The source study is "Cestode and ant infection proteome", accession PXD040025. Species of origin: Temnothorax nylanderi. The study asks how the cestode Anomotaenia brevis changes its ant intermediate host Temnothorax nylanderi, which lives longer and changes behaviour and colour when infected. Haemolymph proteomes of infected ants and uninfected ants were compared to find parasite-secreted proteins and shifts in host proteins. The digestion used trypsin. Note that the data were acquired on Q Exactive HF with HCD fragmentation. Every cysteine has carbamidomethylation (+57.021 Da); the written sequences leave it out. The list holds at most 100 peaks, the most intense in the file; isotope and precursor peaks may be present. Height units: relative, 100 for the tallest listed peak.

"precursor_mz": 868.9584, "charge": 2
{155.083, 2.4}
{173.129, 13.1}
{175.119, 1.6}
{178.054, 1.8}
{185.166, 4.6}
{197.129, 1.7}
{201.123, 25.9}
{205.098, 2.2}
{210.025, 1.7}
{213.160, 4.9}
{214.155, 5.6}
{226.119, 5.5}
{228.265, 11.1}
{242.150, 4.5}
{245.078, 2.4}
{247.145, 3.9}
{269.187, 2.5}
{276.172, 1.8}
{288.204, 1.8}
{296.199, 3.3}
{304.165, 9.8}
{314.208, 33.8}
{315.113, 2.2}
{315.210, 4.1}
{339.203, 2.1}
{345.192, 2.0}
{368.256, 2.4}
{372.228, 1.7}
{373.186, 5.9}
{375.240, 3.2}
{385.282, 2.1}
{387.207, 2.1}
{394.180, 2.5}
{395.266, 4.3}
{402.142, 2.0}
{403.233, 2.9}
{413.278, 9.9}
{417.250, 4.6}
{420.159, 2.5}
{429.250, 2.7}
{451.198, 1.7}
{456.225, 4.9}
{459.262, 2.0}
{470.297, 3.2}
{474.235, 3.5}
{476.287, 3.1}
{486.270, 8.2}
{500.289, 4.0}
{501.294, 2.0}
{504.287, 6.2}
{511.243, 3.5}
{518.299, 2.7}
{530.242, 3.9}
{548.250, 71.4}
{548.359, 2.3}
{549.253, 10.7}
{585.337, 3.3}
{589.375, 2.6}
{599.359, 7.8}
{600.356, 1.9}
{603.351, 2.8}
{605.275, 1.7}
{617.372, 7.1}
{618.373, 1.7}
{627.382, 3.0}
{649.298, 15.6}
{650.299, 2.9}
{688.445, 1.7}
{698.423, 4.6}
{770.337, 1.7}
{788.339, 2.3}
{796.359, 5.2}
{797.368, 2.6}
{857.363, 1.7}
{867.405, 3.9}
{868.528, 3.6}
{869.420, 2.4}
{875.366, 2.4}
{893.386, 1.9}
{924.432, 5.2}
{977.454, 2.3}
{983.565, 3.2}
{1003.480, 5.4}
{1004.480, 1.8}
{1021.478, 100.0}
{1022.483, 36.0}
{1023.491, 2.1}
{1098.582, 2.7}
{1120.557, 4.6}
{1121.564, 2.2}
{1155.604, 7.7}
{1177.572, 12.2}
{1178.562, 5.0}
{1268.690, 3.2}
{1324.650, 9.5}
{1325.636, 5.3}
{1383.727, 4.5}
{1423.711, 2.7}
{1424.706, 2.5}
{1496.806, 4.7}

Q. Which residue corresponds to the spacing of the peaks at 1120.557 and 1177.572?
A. A difference of 57.015 is observed; it matches glycine (G), residue mass 57.021.

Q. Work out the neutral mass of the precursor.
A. Evaluating 2 × (m/z − 1.00728) gives 1735.902 Da.

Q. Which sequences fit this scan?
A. SIIVFGVPGAFTPGCSK
Estimated confidence: 99%

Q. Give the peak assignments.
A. 155.08: internal-PG | 173.13: a2 | 185.17: internal-IV-CO | 197.13: internal-VP | 201.12: b2 | 205.10: internal-FG | 213.16: internal-IV | 226.12: internal-PGA | 247.15: internal-VF | 296.20: b3-H2O | 304.17: internal-VFG | 314.21: b3 | 315.11: internal-PGC | 315.21: b3 13C | 373.19: internal-PGAF | 385.28: a4 | 394.18: y3 | 395.27: b4-H2O | 403.23: internal-VFGV | 413.28: b4 | 417.25: internal-IVFG | 451.20: y4 | 474.24: internal-PGAFT | 511.24: y10++ | 530.24: y5-H2O | 548.25: y5 | 549.25: y5 13C | 589.38: a6 | 599.36: b6-H2O | 617.37: b6 | 618.37: b6 13C | 649.30: y6 | 650.30: y6 13C | 698.42: b7-H2O | 796.36: y7 | 797.37: y7 13C | 924.43: y9 | 1003.48: y10-H2O | 1004.48: y10-H2O 13C | 1021.48: y10 | 1022.48: y10 13C | 1023.49: y10 13C2 | 1120.56: y11 | 1121.56: y11 13C | 1177.57: y12 | 1268.69: b13-H2O | 1324.65: y13 | 1423.71: y14 | 1424.71: y14 13C

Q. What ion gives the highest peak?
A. That's y10 at m/z 1021.478, in other words the last 10 residues (PGAFTPGCSK), charge 1+.

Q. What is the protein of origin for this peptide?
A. Peroxiredoxin-5, mitochondrial (LOC112460547, A0A6J1QKG7, Temnothorax curvispinosus), residues 65 to 81; the same sequence is also encoded elsewhere (other genes: 1).

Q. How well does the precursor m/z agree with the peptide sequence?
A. m/z (calc) = 868.9556; error = +3.2 ppm.